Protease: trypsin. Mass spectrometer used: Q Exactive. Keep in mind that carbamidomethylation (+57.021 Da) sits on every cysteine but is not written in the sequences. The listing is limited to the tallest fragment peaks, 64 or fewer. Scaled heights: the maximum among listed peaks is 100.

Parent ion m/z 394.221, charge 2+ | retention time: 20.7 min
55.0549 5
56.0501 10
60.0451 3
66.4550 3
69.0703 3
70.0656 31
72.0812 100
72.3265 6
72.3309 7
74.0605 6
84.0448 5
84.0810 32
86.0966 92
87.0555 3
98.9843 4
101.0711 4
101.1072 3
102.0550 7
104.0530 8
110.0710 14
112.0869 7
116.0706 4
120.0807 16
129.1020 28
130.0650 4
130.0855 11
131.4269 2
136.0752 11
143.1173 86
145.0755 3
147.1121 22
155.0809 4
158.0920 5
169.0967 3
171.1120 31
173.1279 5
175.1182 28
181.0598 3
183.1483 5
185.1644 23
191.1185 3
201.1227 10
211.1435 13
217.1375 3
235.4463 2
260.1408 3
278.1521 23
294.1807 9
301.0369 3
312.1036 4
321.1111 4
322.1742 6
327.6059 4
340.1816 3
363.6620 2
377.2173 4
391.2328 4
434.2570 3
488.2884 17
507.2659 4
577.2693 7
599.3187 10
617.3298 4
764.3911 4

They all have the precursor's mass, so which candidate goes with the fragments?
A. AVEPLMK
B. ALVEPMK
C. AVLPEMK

Candidate A. Count the b and y ions that match: 6 for A, 2 for B and 4 for C.

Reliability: near certain
Marked peaks: 70.0656 [imm(P)] | 72.0812 [imm(V)] | 84.0448 [imm(E-18)] | 84.0810 [imm(K-17)] | 86.0966 [imm(L/I)] | 101.1072 [imm(K)] | 102.0550 [imm(E)] | 104.0530 [imm(M)] | 129.1020 [y1-18] | 130.0855 [y1-17] | 143.1173 [a2] | 147.1121 [y1] | 171.1120 [b2] | 183.1483 [int(PL-28)] | 211.1435 [int(PL)] | 260.1408 [y2-18] | 278.1521 [y2] | 391.2328 [y3] | 488.2884 [y4] | 599.3187 [y5-18] | 617.3298 [y5]